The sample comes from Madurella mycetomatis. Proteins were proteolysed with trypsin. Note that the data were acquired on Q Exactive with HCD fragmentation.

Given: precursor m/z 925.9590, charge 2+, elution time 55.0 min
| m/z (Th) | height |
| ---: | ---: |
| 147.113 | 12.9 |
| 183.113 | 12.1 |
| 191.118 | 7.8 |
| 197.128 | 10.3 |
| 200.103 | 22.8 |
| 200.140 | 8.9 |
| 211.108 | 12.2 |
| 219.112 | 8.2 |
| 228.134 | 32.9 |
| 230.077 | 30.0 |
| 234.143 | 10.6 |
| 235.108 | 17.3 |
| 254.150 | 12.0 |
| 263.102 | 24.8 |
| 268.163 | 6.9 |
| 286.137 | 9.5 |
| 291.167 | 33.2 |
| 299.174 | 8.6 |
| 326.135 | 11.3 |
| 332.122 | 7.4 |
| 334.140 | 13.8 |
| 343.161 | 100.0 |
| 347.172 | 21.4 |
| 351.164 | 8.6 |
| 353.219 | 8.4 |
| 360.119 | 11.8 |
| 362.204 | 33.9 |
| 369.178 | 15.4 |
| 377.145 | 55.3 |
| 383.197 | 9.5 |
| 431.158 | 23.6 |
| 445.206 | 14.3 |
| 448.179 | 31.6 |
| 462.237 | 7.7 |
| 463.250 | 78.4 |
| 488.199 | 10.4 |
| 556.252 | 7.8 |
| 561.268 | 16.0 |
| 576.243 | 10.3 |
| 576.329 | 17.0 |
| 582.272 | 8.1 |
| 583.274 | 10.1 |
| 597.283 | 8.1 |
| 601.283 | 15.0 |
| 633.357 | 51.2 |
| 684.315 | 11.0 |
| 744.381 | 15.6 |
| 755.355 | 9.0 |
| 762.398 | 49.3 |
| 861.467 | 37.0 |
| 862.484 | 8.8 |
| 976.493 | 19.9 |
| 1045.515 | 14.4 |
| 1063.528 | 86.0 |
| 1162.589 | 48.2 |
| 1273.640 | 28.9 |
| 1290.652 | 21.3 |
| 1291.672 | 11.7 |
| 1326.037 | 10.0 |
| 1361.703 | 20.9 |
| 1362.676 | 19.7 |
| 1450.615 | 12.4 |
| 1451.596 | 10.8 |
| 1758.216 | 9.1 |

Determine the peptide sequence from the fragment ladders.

The precursor ion at m/z 925.9590 carries charge 2+, so its neutral mass is 1849.903 Da.

We read the y series from the C-terminus, starting from water plus a proton (19.018):
y1 147.113: +128.095 = K
y2 234.143: +87.030 = S
y3 291.167: +57.024 = G
y4 362.204: +71.037 = A
y5 463.250: +101.046 = T
y6 576.329: +113.079 = L/I
y7 633.357: +57.028 = G
y8 762.398: +129.041 = E
y9 861.467: +99.069 = V
y10 976.493: +115.026 = D
y11 1063.528: +87.035 = S
y12 1162.589: +99.061 = V
y13 1290.652: +128.063 = Q
Taking the last y ion from MH+ leaves 560.26 = an unread stretch

The b-ion series, read from the N-terminus, with a start of 1.007 (one proton):
b2 228.134: +227.127 = a gap that fits A + R, or L/I + N, or Q + V (order open)
b3 343.161: +115.027 = D
b5 561.268: +218.107 = a gap that fits A + F (order open)

Result: <gap 227.127>D<gap 218.107>QVSDVEGLTAGSK, incomplete where a mass is shown. Mass does not tell L from I, so L stands for either.

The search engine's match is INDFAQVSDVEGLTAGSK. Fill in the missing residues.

227.127: IN, 227.127 by calculation
218.107: FA, 218.106 by calculation
The peptide's calculated mass is 1849.906 Da.

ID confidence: 99%
Peak identities: b3 (343.16), y11 (1063.53), y5 (463.25), NDF internal (377.15), y7 (633.36), y8 (762.40), y12 (1162.59), y9 (861.47), y4 (362.20), y3 (291.17), b2 (228.13), NDFA internal (448.18), ND internal (230.08), DF internal (263.10), AQ internal (200.10), FAQ internal (347.17), y13 (1290.65), y10 (976.49), DF-CO internal (235.11), y6 (576.33), b5 (561.27), y8-H2O (744.38), y11-H2O (1045.52), DFA internal (334.14), y1 (147.11), b2-NH3 (211.11), b3-NH3 (326.14), y2 (234.14), VEG internal (286.14), a2 (200.14), FA internal (219.11), FA-CO internal (191.12)